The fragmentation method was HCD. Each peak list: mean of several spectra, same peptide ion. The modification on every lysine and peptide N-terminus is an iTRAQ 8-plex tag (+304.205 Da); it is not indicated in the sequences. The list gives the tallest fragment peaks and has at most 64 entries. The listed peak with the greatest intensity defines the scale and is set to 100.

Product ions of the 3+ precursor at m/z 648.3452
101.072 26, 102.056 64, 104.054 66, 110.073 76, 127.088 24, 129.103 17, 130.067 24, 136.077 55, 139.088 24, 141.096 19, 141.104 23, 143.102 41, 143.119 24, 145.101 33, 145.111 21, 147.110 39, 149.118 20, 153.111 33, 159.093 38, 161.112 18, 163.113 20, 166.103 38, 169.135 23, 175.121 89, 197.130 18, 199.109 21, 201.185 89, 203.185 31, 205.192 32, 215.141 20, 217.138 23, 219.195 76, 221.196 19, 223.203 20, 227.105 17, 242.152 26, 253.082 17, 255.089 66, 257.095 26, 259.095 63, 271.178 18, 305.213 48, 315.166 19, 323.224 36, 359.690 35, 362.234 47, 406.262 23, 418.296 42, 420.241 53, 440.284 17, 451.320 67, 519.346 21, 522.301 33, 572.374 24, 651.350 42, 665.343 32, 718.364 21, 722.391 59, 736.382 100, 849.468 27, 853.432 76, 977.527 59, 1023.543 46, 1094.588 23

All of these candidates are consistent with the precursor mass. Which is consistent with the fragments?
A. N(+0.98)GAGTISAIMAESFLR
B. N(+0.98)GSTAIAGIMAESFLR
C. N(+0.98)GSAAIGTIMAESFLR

Selected: B, N(+0.98)GSTAIAGIMAESFLR. Matching the b and y ions to the spectrum gives 7 for A, 12 for B and 7 for C.

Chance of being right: 99%
Fragment matches: 102.06 = Imm-E, 104.05 = Imm-M, 175.12 = y1, 242.15 = int(IAG), 271.18 = y2-17, 305.21 = whole tag, 420.24 = b1, 522.30 = y4, 651.35 = y5, 665.34 = b4, 718.36 = b5-18, 722.39 = y6, 736.38 = b5, 849.47 = b6, 853.43 = y7, 977.53 = b8, 1023.54 = y9, 1094.59 = y10